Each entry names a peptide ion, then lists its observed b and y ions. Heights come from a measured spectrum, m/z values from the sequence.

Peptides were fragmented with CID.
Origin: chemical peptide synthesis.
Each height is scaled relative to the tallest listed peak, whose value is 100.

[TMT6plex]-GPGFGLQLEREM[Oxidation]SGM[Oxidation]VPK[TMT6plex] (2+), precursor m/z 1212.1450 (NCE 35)
473.328 / 100 = y2+, 1128.625 / 50 = b9+, 1139.564 / 25 = y8+, 1950.961 / 25 = b16+

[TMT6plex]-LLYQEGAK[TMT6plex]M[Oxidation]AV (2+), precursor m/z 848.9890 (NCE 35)
681.413 / 100 = b8++, 790.450 / 100 = b10++, 343.254 / 50 = b1+, 456.338 / 50 = b2+, 619.402 / 50 = b3+, 747.460 / 50 = b4+, 754.931 / 50 = b9++, 821.475 / 50 = y6+,
876.503 / 50 = b5+, 1241.640 / 25 = y9+

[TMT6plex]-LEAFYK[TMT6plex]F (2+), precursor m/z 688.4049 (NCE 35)
605.865 / 100 = b6++, 904.513 / 72 = y5+, 472.297 / 68 = b2+, 1033.556 / 64 = y6+, 543.334 / 45 = b3+, 833.476 / 41 = y4+, 523.344 / 32 = y2+, 343.254 / 30 = b1+,
853.466 / 20 = b5+, 690.402 / 7 = b4+, 517.281 / 1 = y6++

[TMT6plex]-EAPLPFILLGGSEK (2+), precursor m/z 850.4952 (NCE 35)
640.387 / 100 = b4+, 884.508 / 63 = b6+, 997.592 / 61 = b7+, 1110.676 / 56 = b8+, 1223.760 / 56 = b9+, 1060.604 / 54 = y10+, 477.230 / 47 = y5+, 1270.741 / 43 = y12+,
703.398 / 39 = y7+, 590.314 / 34 = y6+, 430.250 / 33 = b2+, 359.213 / 32 = b1+, 1341.778 / 28 = y13+, 816.483 / 23 = y8+, 1280.782 / 20 = b10+, 737.440 / 17 = b5+,
527.303 / 13 = b3+, 1553.878 / 12 = b13+, 420.209 / 11 = y4+, 671.392 / 9 = y13++, 1337.803 / 9 = b11+, 1424.835 / 9 = b12+, 363.187 / 7 = y3+, 587.348 / 5 = y11++,
1173.688 / 4 = y11+, 276.155 / 3 = y2+, 963.551 / 3 = y9+, 482.279 / 1 = y9++